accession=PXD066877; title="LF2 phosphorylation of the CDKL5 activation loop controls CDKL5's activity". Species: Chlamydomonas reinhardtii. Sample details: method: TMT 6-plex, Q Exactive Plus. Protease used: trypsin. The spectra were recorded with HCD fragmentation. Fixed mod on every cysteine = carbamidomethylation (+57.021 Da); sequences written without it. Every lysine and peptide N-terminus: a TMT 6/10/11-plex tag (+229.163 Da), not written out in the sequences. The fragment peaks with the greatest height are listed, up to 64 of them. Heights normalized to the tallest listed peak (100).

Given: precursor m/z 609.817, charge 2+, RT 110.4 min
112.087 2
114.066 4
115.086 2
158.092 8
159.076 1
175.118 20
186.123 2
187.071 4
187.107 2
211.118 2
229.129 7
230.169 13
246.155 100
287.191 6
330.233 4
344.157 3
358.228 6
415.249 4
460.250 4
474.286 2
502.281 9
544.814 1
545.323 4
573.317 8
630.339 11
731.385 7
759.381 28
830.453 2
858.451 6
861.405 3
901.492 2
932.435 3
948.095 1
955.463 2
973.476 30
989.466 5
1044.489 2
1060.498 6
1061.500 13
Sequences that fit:
- GAGSAGEVDAR | very strong
Share of listed intensity explained: 88% | From protein: SAM domain-containing protein (CHLRE_16g687966v5, A0A2K3CW66) | Position in protein: 632-642
Peaks accounted for: 246.155 (y2), 973.476 (b9), 759.381 (b7), 175.118 (y1), 230.169 (whole tag), 630.339 (b6), 502.281 (b4), 158.092 (y1-17), 573.317 (b5), 731.385 (a7), 229.129 (y2-17), 287.191 (b1), 358.228 (b2), 858.451 (b8), 330.233 (a2), 415.249 (b3), 460.250 (y4), 545.323 (a5), 187.071 (int(GE)), 344.157 (y3-17), 861.405 (y9), 932.435 (y10), 474.286 (a4), 830.453 (a8), 955.463 (b9-18), 112.087 (immonium R-17), 159.076 (int(SA))